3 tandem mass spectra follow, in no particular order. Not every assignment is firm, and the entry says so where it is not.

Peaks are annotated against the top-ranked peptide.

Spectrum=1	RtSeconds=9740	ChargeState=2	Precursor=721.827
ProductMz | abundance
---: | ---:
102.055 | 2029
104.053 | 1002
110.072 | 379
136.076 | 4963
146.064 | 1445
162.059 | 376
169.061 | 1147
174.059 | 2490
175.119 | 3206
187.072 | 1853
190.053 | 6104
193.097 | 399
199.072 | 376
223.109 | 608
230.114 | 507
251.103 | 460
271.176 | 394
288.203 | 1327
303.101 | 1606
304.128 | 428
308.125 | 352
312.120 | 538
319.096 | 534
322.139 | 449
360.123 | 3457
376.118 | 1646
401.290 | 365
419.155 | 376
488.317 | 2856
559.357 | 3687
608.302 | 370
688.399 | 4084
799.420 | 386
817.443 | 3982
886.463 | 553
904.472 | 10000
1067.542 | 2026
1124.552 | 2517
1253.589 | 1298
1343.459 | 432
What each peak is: y1+ +R = 175.12, y2+ +L = 288.20, y3+ +L = 401.29, y4+ +S = 488.32, y5+ +A = 559.36, y6+ +E = 688.40, y7+ +E = 817.44, y8+ +S = 904.47, y9+ +Y = 1067.54, y10+ +G = 1124.55, y11+ +E = 1253.59, b1+ +[Acetyl]-M[Oxidation] = 190.05, b2+ +E = 319.10, b3+ +G = 376.12, y2-NH3+ = 271.18, y8-H2O+ = 886.46, b3-CH4SO+ = 312.12, a1+ = 162.06, int EG-H2O = 169.06, int EG = 187.07, int YS-CO = 223.11, int YS = 251.10, int GYS = 308.13, immonium E = 102.06, immonium M = 104.05, immonium Y = 136.08
Possible peptides: {"[Acetyl]-M[Oxidation]EGYSEEASLLR": "confident, 99%"}
Mods: acetylation on the N-terminus and oxidation on M1
Cleavages seen: 11 of 11
Species: Homo sapiens
Stretches of unproven order: none

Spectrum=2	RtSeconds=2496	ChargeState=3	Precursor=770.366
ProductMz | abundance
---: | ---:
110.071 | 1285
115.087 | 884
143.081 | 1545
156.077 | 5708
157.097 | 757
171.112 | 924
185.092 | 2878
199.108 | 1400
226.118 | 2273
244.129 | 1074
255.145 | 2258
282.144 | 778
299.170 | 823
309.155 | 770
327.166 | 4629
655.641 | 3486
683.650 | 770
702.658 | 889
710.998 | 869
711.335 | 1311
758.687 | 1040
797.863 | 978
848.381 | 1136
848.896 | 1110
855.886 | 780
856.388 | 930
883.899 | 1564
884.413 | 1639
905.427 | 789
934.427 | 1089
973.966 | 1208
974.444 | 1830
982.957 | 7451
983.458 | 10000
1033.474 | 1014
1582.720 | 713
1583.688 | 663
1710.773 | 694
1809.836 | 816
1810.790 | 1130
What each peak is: y1+ +H = 156.08, y2+ +V = 255.15, y13++ = 797.86, y14++ +T = 848.38, y15++ +A = 883.90, y16++ +T = 934.43, y17++ +P = 982.96, y18++ +T = 1033.47, b2+ +AA = 143.08, b3+ +T = 244.13, b3-H2O+ = 226.12, b4-H2O+ = 327.17, b10-H2O+ = 974.44, a2+ = 115.09, int TP-CO = 171.11, int TP = 199.11, immonium H = 110.07, y17++ M+1 = 983.46
Possible peptides: {"AATTPTATYNSDRDNSFLQVH": "fairly confident, 90%"}
Mods: none
Cleavages seen: 9 of 20
Species: Homo sapiens
Stretches of unproven order: Y9-Q19

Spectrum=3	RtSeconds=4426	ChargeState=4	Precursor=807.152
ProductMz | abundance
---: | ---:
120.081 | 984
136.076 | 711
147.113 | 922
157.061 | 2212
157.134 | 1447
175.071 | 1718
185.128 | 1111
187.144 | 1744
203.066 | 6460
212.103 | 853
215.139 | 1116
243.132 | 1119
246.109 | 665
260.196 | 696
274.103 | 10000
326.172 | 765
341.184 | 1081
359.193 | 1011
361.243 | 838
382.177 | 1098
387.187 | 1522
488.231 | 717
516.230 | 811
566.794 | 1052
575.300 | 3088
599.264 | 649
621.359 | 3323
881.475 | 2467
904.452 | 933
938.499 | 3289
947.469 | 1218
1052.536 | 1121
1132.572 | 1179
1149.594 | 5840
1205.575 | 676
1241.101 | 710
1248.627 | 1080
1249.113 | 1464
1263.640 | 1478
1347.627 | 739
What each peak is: y2+ +KL = 260.20, y3++ +L = 187.14, y21++ = 1248.63, b2+ +SD = 203.07, b3+ +A = 274.10, b4+ +L = 387.19, b5+ +E = 516.23, y10-NH3++ = 575.30, b6-H2O+ = 599.26, a2+ = 175.07, a3+ = 246.11, a4+ = 359.19, int AL-CO = 157.13, int AL = 185.13, int NP = 212.10, int TL = 215.14, int LE = 243.13, immonium F = 120.08, immonium Y = 136.08
Possible peptides: {"SDALETLGFLNHYQMKNPN[Deamidated]GPYPYTLKL": "leaning, 80%"}

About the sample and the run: The sample comes from Homo sapiens. The fragmentation method was HCD.